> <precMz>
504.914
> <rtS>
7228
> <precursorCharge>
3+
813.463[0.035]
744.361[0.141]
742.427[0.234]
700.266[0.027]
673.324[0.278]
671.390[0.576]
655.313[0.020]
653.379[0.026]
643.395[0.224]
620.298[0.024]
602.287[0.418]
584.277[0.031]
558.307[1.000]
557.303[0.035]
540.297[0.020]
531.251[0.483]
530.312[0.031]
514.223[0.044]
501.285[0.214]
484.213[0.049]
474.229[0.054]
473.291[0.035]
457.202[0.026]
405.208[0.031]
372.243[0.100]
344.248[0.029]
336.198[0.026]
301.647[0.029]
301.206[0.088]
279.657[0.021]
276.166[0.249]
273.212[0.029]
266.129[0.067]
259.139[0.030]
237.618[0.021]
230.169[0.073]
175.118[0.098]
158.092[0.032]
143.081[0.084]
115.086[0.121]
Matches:
1. [TMT6plex]-AAEGLAAAGS[Phospho]ETR, 0.99
Formula: C56[13C]4H103N17[15N]O25P; Calculated mass: 1511.7184 Da; Share of listed intensity explained: 95%; Cleavages seen: 10 of 12; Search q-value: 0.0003; Protein's organism: Chlamydomonas reinhardtii; Precursor neutral mass: 1511.720 Da; Order taken from the database: A8-S10
Ion assignments:
* 175.118 = y1
* 276.166 = y2
* 405.208 = y3
* 700.266 = y6
* 301.206 = b1
* 372.243 = b2
* 501.285 = b3
* 558.307 = b4
* 671.390 = b5
* 742.427 = b6
* 813.463 = b7
* 158.092 = y1-NH3
* 259.139 = y2-NH3
* 474.229 = y4-H3PO4
* 237.618 = y4-H3PO4^2+
* 531.251 = y5-H3PO4
* 266.129 = y5-H3PO4^2+
* 602.287 = y6-H3PO4
* 301.647 = y6-H3PO4^2+
* 673.324 = y7-H3PO4
* 744.361 = y8-H3PO4
* 540.297 = b4-H2O
* 653.379 = b5-H2O
* 273.212 = a1
* 344.248 = a2
* 473.291 = a3
* 530.312 = a4
* 643.395 = a5
* 115.086 = internal AA-CO
* 143.081 = internal AA
* 230.169 = whole tag

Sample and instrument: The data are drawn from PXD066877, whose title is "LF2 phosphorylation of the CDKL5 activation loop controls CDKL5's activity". The analysed material came from Chlamydomonas reinhardtii. Sample details: method: TMT 6-plex, Q Exactive Plus. Cleaved with trypsin. How were the ions fragmented? By HCD.